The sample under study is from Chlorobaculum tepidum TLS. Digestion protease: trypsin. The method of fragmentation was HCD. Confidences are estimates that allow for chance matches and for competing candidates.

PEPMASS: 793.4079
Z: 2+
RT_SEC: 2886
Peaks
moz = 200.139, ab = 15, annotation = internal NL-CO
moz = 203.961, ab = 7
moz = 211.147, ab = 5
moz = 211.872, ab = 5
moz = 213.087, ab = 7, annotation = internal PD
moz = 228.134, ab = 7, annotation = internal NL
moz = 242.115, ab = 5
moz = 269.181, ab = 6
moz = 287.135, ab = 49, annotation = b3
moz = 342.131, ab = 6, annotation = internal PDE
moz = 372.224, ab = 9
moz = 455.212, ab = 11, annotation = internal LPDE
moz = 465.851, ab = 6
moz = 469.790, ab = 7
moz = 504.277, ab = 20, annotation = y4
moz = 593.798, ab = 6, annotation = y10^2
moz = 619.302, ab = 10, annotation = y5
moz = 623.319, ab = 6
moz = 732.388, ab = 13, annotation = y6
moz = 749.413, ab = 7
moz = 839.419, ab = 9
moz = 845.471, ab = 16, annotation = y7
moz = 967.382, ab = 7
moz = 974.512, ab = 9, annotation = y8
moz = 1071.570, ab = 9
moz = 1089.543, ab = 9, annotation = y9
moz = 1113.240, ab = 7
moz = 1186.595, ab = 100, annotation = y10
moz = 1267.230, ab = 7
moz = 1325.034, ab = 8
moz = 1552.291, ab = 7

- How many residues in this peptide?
  Residue count: 14.

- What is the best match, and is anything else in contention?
  TANLPDEIIDRLTD
Certainty: near certain

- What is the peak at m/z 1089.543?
  The peak at m/z 1089.543 comes from y9, that is, the last 9 residues (DEIIDRLTD), charge 1+.